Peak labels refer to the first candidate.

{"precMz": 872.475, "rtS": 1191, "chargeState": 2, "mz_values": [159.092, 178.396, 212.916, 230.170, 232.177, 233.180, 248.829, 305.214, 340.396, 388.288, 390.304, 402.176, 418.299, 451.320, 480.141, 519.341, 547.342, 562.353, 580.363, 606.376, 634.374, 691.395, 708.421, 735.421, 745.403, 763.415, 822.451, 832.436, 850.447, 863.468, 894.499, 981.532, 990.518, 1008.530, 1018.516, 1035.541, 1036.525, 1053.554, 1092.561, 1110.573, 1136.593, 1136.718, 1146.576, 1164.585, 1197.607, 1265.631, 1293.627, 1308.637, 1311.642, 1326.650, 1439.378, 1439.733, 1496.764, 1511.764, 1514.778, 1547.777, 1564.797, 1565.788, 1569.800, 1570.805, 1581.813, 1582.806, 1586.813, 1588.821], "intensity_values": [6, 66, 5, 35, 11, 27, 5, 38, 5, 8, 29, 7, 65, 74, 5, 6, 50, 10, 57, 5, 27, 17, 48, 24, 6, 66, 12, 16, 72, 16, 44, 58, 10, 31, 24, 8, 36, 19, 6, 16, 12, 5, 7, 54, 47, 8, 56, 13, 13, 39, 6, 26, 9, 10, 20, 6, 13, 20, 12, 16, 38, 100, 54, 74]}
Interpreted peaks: y(1) +K[TMTpro] (451.32) | y(2) +E (580.36) | y(3) +Q (708.42) | y(4) +W (894.50) | y(5) +S (981.53) | y(6) +E (1110.57) | y(7) +S (1197.61) | y(8) +E (1326.65) | b(1) +[TMTpro]-L (418.30) | b(2) +E (547.34) | b(3) +S (634.37) | b(4) +E (763.42) | b(5) +S (850.45) | b(6) +W (1036.53) | b(7) +Q (1164.59) | b(8) +E (1293.63) | y(2)-H2O (562.35) | y(3)-NH3 (691.40) | y(6)-H2O (1092.56) | y(8)-H2O (1308.64) | b(4)-H2O (745.40) | b(5)-H2O (832.44) | b(6)-H2O (1018.52) | b(7)-H2O (1146.58) | a(1) (390.30) | a(2) (519.34) | a(3) (606.38) | a(4) (735.42) | a(5) (822.45) | a(6) (1008.53) | a(7) (1136.59) | a(8) (1265.63) | precursor-H2O²⁺ (863.47) | internal SWQ (402.18) | immonium W (159.09) | whole tag (305.21)
Proposed peptides:
1) [TMTpro]-LESESWQEK[TMTpro] | 99%
Modified residues: a TMTpro tag on the N-terminus and a TMTpro tag on K9; Calculated mass: 1742.9336 Da; Matched intensity: 64%; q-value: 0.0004

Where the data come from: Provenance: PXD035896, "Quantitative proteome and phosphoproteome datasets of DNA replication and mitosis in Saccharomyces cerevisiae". Sample origin: Saccharomyces cerevisiae. The study profiles proteome and phosphoproteome changes during S-phase progression and mitotic arrest in budding yeast. Triplicate cultures were synchronized in G1 with alpha factor and released into fresh medium (harvested at 30 and 40 min, early and late S-phase) or into nocodazole (harvested at 90 min, mitotic arrest). Samples were multiplexed with TMT isobaric tags. Cells harvested by centrifugation, rinsed with 20% TCA, digested, TMT-labelled and multiplexed; proteome and phosphopeptide-enriched fractions analysed on Orbitrap Fusion Lumos and Orbitrap Eclipse. Sample details: strain: W303; material: cells; genotype: wild type; medium: YEPD (yeast extract, peptone, glucose); method: TMT isobaric labelling. The peptides come from proteins digested with trypsin. Precursors were fragmented using HCD.